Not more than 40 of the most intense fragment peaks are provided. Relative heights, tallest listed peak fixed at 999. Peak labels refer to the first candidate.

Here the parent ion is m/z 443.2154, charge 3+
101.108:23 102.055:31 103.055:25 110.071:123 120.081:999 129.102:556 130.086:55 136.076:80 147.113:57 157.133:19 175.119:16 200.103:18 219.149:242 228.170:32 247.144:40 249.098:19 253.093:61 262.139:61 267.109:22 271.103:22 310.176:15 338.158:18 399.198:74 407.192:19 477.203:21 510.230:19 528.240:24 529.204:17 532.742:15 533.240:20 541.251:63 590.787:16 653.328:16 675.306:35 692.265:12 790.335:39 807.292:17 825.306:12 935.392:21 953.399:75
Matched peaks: 147.113 -> y1 +K; 262.139 -> y2 +D; 399.198 -> y3 +H; 200.103 -> y3 2+; 528.240 -> y4 +E; 675.306 -> y5 +F; 338.158 -> y5 2+; 790.335 -> y6 +D; 953.399 -> y7 +Y; 477.203 -> y7 2+; 541.251 -> y8 2+ +K; 590.787 -> y9 2+ +V; 247.144 -> b2 +FV; 653.328 -> b5 +KYD; 129.102 -> y1-H2O; 130.086 -> y1-NH3; 510.230 -> y4-H2O; 935.392 -> y7-H2O; 532.742 -> y8-NH3 2+; 219.149 -> a2; 228.170 -> VK internal; 249.098 -> EH-H2O internal; 253.093 -> HD internal; 267.109 -> EH internal; 407.192 -> KYD internal; 529.204 -> DFEH internal; 101.108 -> imm(K); 102.055 -> imm(E); 110.071 -> imm(H); 120.081 -> imm(F); 136.076 -> imm(Y)
ID: FVKYDFEHDK
ID confidence: 99%
Other contenders: -
Molecular formula: C63H86N14O18 | Bonds covered: 9 of 9 | Source protein: Extracellular protein (VSAL_II0252, B6EQM9) | Position in protein: 405-414 | Neutral mass: 1326.624 Da

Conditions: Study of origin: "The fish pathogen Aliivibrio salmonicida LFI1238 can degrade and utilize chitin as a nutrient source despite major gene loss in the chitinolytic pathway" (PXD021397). The sample analysed here came from Aliivibrio salmonicida LFI1238. Sample details: strain: LFI1238; medium: minimal medium with 1% beta-chitin as sole carbon source; time: mid-exponential phase. The peptides result from digestion with trypsin. Note that the data were acquired on Q Exactive with HCD fragmentation.